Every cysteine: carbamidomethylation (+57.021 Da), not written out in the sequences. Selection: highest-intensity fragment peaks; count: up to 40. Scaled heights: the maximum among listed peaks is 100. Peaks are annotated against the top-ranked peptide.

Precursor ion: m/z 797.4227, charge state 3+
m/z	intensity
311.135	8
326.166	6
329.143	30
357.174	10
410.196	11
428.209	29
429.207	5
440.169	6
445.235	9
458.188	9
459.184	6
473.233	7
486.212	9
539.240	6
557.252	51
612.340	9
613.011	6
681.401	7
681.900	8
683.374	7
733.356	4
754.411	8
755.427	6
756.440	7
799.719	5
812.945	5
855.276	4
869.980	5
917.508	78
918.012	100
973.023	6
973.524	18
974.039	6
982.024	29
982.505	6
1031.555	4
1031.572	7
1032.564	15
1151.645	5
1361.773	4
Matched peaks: 1151.65 = y11 | 1361.77 = y13 | 681.40 = y13²⁺ | 917.51 = y17²⁺ | 982.02 = y18²⁺ | 1031.57 = y19²⁺ | 329.14 = b4 | 428.21 = b5 | 557.25 = b6 | 973.02 = y18-H2O²⁺ | 973.52 = y18-NH3²⁺ | 311.14 = b4-H2O | 410.20 = b5-H2O | 539.24 = b6-H2O | 326.17 = int. VEP | 357.17 = int. DAAV | 473.23 = int. PIDF | 681.90 = y13²⁺ M+1 | 918.01 = y17²⁺ M+1
Likeliest peptide: ADAAVEPIDFPIAPVHAVSMVLK
Confidence in the match: 60%
Close rivals: nothing close
Measured neutral mass: 2389.246 Da

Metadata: The sample: organism: Macaca fascicularis; material: sperm. For digestion, trypsin was used. Recorded on timsTOF Pro.